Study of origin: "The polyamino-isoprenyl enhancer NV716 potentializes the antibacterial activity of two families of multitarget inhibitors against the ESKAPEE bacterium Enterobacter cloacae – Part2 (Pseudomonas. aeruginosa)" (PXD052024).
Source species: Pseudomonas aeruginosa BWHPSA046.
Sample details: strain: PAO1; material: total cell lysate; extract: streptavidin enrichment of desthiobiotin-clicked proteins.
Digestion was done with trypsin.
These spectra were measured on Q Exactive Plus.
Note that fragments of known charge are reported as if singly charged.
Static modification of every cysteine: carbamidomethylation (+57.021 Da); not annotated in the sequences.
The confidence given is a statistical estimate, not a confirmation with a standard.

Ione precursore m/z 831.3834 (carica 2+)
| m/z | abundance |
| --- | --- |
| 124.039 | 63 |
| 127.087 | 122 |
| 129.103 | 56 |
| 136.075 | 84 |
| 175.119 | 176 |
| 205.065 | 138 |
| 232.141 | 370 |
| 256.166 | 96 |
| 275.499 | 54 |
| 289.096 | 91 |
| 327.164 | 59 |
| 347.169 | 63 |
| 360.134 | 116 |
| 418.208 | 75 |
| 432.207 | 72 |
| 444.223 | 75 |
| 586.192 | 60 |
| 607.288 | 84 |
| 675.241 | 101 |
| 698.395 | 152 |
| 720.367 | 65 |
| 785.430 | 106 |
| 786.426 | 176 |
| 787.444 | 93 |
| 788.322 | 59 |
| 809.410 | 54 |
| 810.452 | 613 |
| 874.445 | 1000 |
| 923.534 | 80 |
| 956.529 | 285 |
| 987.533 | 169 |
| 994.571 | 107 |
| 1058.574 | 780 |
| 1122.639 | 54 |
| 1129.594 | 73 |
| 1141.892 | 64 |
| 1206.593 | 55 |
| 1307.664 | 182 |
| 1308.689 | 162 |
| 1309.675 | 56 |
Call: AEDCGAALPVM[Oxidation]IAN[Deamidated]GR [very high, 99%]
Calculated mass: 1660.7549 Da
Precursor mass error: -1.6 ppm
Share of listed intensity explained: 64%
Bond coverage: 8 of 15
Neutral mass: 1660.752 Da
Order not fixed by the main ion series: A1-G5, P9-I12
Peak annotations: y1 +R at 175.119; y2 +G at 232.141; y3 +N[Deamidated] at 347.169; y4 +A at 418.208; y8 at 874.445; y9 +L at 987.533; y10 +A at 1058.574; y11 +A at 1129.594; b7 at 675.241; b8 +L at 788.322; y8-CH4SO at 810.452; y9-CH4SO at 923.534; y10-CH4SO at 994.571; b6-H2O at 586.192; int(AAL) at 256.166; int(CGA) at 289.096; int(CGAA) at 360.134